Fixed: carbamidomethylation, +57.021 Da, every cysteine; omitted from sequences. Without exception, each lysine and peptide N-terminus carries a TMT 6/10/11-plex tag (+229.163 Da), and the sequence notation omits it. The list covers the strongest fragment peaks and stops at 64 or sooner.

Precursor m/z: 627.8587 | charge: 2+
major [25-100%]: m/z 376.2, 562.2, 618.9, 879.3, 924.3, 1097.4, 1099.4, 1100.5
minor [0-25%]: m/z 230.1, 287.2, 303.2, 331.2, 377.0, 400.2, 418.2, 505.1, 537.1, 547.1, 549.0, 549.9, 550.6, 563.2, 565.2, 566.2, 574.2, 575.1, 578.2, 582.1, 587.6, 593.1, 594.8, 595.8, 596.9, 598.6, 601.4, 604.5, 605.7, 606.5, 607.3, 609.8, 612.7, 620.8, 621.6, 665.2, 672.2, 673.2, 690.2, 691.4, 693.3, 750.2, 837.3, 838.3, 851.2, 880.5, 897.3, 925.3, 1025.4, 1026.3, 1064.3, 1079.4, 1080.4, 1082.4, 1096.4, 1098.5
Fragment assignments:
y1 +K: 376.2
y2 +E: 505.1
y3 +G: 562.2
y4 +Q: 690.2
y5 +F: 837.3
y6 +S: 924.3
b1 +T: 331.2
b2 +S: 418.2
b3 +F: 565.2
b4 +Q: 693.3
b5 +G: 750.2
b6 +E: 879.3
y4-18: 672.2
b2-18: 400.2
b3-18: 547.1
a1: 303.2
a3: 537.1
a4: 665.2
p-18^2: 618.9
y1 13C: 377.0
y3 13C: 563.2
b3 13C: 566.2
y4 13C: 691.4
y5 13C: 838.3
y6 13C: 925.3
Best hit: TSFQGEK, probability 99%
PTMs: only the fixed ones
Chemical formula: C50[13C]8H93N11[15N]2O17
Theoretical neutral mass: 1253.7021 Da
Mass error: +0.6 ppm
Bonds covered: 6 of 6
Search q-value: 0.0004
Organism: Mus musculus
Precursor neutral mass: 1253.703 Da
Residues whose order the peaks leave open: none

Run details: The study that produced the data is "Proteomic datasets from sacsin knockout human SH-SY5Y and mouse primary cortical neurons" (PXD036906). Taxon: Mus musculus. Proteolytic enzyme: trypsin. Fragmentation used: CID. The fragment scans are low resolution (about ±0.5 m/z).